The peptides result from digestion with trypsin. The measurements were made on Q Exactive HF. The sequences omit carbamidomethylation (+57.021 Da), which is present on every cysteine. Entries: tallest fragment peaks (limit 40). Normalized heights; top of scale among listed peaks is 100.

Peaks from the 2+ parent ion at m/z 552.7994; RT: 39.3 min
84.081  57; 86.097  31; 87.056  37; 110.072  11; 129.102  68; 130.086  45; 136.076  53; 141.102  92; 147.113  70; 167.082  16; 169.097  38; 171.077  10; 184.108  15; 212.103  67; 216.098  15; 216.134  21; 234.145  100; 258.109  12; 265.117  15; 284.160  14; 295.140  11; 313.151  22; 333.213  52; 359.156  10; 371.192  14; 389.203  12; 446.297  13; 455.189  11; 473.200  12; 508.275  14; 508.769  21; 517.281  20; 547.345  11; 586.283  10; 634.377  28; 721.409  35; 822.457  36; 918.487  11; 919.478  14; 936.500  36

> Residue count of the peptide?
Its length is 11 residues.

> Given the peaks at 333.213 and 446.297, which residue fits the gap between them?
Gap of 113.084 observed, consistent with residue mass 113.084 for leucine or isoleucine (L/I).

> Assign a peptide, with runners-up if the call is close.
APNTSSTIVSK (99%)

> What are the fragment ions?
84.081	K-NH3 immonium
86.097	L/I immonium
87.056	N immonium
129.102	y1-H2O
130.086	y1-NH3
141.102	a2
147.113	y1
169.097	b2
184.108	PN-CO internal
212.103	PN internal
216.098	NT internal
216.134	y2-H2O
234.145	y2
295.140	PNT-H2O internal
313.151	PNT internal
333.213	y3
389.203	SSTI internal
446.297	y4
508.275	y10-H2O++
508.769	y10-NH3++
517.281	y10++
547.345	y5
634.377	y6
721.409	y7
822.457	y8
918.487	y9-H2O
919.478	y9-NH3
936.500	y9